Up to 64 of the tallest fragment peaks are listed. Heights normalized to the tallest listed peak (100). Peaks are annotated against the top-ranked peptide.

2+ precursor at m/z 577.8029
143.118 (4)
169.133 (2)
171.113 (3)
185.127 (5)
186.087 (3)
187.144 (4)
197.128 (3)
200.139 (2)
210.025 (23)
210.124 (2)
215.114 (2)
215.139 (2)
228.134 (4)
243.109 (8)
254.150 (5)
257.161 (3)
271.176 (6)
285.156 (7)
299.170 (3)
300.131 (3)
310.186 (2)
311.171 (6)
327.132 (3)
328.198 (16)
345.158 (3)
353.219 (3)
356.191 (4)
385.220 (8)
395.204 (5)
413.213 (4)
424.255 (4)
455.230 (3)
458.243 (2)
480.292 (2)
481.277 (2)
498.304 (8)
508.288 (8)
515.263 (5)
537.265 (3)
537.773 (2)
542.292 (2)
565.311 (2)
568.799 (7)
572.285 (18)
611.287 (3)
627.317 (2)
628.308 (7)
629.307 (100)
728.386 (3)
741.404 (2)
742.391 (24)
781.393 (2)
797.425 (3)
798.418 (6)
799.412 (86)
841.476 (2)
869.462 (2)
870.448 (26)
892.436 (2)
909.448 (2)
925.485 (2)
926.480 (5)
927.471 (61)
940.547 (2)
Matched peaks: {"185.13": "y1 +R(+10)", "345.16": "y2 +C(cam)", "458.24": "y3 +L", "515.26": "y4 +G", "572.29": "y5 +G", "629.31": "y6 +G", "742.39": "y7 +L", "799.41": "y8 +G", "870.45": "y9 +A", "927.47": "y10 +G", "228.13": "b3 +GGI", "285.16": "b4 +G", "356.19": "b5 +A", "413.21": "b6 +G", "210.12": "b3-H2O", "395.20": "b6-H2O", "508.29": "b7-H2O", "565.31": "b8-H2O", "200.14": "a3", "257.16": "a4", "328.20": "a5", "385.22": "a6", "568.80": "precursor-H2O^2+", "143.12": "internal-GI-CO", "171.11": "internal-GI", "186.09": "internal-GAG", "299.17": "internal-GIGA"}
Peptide call: GGIGAGLGGGLC(cam)R(+10) (confidence 0.99)
Mods: carbamidomethylation on C12 and a heavy SILAC label on R13 | Mass error: +1.0 ppm | Matched intensity: 74% | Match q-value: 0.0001 | Protein: BTB/POZ domain-containing protein KCTD5 (KCTD5, Q9NXV2) | Protein positions: 14-26 | Organism: Homo sapiens

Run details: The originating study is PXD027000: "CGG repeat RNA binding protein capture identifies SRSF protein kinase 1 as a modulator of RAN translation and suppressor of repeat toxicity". The sample derives from Homo sapiens. The study captures proteins bound to CGG repeat RNA inside cells to find regulators of repeat-associated non-AUG (RAN) translation in FXTAS. HEK293T cells were SILAC-labelled, with light cells expressing a PP7-tagged AUG-nLuc control RNA, medium cells a CGG100 repeat RNA and heavy cells a GGGGCC70 repeat RNA. Tagged RNAs were pulled down via FLAG-tagged PP7 coat protein under basal conditions or after thapsigargin-induced stress, in two independent experiments. Recorded for this sample: strain: HEK293T; material: cells; extract: FLAG pull-down of PP7-tagged RNA. Enzymatic digestion was performed using trypsin. Instrument: Orbitrap Fusion; fragmentation: HCD.